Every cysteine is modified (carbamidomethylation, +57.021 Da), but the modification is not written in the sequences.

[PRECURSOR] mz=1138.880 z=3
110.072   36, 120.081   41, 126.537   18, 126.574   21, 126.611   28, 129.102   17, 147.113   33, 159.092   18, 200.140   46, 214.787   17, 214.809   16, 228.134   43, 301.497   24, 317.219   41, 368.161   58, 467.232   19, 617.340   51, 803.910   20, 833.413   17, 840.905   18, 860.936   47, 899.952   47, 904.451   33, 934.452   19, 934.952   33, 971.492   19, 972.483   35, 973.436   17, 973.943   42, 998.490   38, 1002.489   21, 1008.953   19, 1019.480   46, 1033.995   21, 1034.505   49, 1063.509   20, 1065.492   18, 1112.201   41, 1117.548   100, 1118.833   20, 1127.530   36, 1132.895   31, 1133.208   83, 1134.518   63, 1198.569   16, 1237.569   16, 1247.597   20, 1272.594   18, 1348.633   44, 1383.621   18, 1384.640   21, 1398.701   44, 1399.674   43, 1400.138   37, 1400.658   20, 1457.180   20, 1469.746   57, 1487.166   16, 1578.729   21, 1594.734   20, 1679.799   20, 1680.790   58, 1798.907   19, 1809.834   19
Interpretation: NLSQILSDREEIAHNM(ox)QATLDDATDNWGIK
Estimated confidence: 0.99
Also possible: none in contention
Molecular formula: C143H228N42O53S | Calculated monoisotopic mass: 3413.6158 Da | Cleavages seen: 18 of 29 | Protein match: Stomatin (STOM, E1BTV1) | Location: 156-185 | Organism: Gallus gallus | Residues the ladder does not order: N1-L2, S3-D8, R9-E11, T24-D25, N26-W27, G28-I29
Peak labels:
147.11 y1
317.22 y3
617.34 y5
833.41 y7
904.45 y8
1019.48 y9
1134.52 y10
1247.60 y11
1348.63 y12
973.44 y17^2
1008.95 y18^2
1065.49 y19^2
1272.59 y22^2
228.13 b2
1398.70 b12
1469.75 b13
803.91 b14^2
860.94 b15^2
934.45 b16^2
998.49 b17^2
1034.00 b18^2
1198.57 b21^2
129.10 y1-H2O
200.14 a2
1117.55 parent-CH4SO^3
1133.21 parent-NH3^3
110.07 imm. H
159.09 imm. W
934.95 b16^2+i
1034.51 b18^2+i

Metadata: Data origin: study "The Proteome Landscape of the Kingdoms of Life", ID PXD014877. The sample: organism: Gallus gallus; fraction: high-pH fraction 7. Proteins were subjected to digestion with trypsin. Instrument = Q Exactive; fragmentation = HCD.